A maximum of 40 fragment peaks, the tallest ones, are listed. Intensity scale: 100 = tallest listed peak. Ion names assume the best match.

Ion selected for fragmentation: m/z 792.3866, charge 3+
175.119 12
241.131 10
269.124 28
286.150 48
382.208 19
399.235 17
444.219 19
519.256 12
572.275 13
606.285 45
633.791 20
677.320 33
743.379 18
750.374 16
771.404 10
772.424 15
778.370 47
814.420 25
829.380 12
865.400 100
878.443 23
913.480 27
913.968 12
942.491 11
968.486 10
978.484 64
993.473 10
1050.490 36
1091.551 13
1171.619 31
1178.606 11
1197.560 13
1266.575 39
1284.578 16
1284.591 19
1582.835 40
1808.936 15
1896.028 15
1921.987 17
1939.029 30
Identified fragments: y1 +R (175.119); y5 (519.256); y6 +S (606.285); y7 +A (677.320); y8 +T (778.370); y9 +S (865.400); y10 +L (978.484); y11 +I (1091.551); y12 +S (1178.606); b7 (750.374); b8 +Q (878.443); b9 +D (993.473); b10 +G (1050.490); b11 +F (1197.560); b12 +S (1284.591); b12-H2O (1266.575); b12-H2O++ (633.791)
Candidates:
1. GIAHELEQDGFSILSTASSAEGR	near certain, 99%
Calculated monoisotopic mass: 2374.1401 Da | Mass error: -0.9 ppm | Intensity explained: 53% | Cleavages seen: 13 of 22 | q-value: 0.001 | Source protein: Lysine decarboxylase LdcA (ldcA, Q9I2S7) | Protein positions: 28-50 | Species: Pseudomonas aeruginosa | Neutral mass: 2374.138 Da

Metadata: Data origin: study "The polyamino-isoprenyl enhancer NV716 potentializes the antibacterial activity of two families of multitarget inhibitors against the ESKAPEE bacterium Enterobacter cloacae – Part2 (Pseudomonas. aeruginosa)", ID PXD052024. Taxonomy: Pseudomonas aeruginosa BWHPSA046. The sample: strain: PAO1; material: total cell lysate; extract: streptavidin enrichment of desthiobiotin-clicked proteins. Protease: trypsin. Instrument: Q Exactive Plus. Charge deconvolution was applied to those fragments whose charge was readable.